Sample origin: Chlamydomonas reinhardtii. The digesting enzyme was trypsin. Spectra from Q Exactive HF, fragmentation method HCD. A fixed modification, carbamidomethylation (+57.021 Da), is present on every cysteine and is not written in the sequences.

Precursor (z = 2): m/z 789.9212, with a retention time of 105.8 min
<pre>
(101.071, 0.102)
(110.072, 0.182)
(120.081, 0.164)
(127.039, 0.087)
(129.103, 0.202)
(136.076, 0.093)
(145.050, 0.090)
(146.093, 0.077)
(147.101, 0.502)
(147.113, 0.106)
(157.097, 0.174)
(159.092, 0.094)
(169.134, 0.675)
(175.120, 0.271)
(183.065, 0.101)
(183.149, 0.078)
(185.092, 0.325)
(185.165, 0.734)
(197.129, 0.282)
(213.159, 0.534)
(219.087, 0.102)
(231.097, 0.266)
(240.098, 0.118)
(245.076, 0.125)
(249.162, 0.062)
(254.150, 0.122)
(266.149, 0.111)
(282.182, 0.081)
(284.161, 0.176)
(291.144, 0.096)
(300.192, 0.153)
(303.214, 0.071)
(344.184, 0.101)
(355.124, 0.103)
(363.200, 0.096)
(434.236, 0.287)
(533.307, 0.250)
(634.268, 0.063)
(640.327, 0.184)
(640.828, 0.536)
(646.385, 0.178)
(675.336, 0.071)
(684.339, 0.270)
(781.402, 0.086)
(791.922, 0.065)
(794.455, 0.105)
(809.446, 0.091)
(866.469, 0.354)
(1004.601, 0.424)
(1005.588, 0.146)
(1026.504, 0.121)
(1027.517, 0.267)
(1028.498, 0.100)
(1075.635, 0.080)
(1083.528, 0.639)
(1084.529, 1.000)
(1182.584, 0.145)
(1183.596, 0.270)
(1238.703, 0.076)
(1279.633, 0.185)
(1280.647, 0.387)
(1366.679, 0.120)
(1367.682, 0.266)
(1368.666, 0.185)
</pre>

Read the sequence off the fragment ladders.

The precursor is at m/z 789.9212, its charge is 2+, and its neutral mass is 1577.828 Da.

y ions read from the C-terminal end; the starting point is water plus a proton (19.018):
y1 175.120: +156.102 = R
y3 363.200: +188.080 = tentatively G + M, or S + T, order unknown
y4 434.236: +71.036 = A
y5 533.307: +99.071 = V
y6 646.385: +113.078 = L/I
y7 809.446: +163.061 = Y
y8 866.469: +57.023 = G
y9 1026.504: +160.035 = C(+57.02)
y10 1083.528: +57.024 = G
y11 1182.584: +99.056 = V
y12 1279.633: +97.049 = P
y13 1366.679: +87.046 = S
The gap from the last y ion to the whole peptide (MH+) is 212.16, which corresponds to tentatively L/I + V, order unknown

Take a proton (1.007) as the start and read the b series from the N-terminus:
b2 213.159: +212.152 = tentatively L/I + V, order unknown
b3 300.192: +87.033 = S

What the steps support is {212.152}SPVGCGYLVA{188.080}R; they leave the rest open. Each L may be isoleucine.

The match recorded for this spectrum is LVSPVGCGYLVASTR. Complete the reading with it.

LV accounts for the 212.152 gap (calc. 212.152).
ST accounts for the 188.080 gap (calc. 188.080).
Total: 1577.824 Da calculated, 1577.828 Da from the precursor.

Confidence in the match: confident
Identified fragments:
136.076 Y immonium
175.120 y1
185.165 a2
213.159 b2
254.150 internal-PVG
266.149 internal-VSP-H2O
282.182 b3-H2O
284.161 internal-VSP
300.192 b3
363.200 y3
434.236 y4
533.307 y5
634.268 internal-PVGCGY
640.327 y12 2+
646.385 y6
675.336 y13-NH3 2+
781.402 p-NH3 2+
809.446 y7
866.469 y8
1026.504 y9
1083.528 y10
1182.584 y11
1279.633 y12
1366.679 y13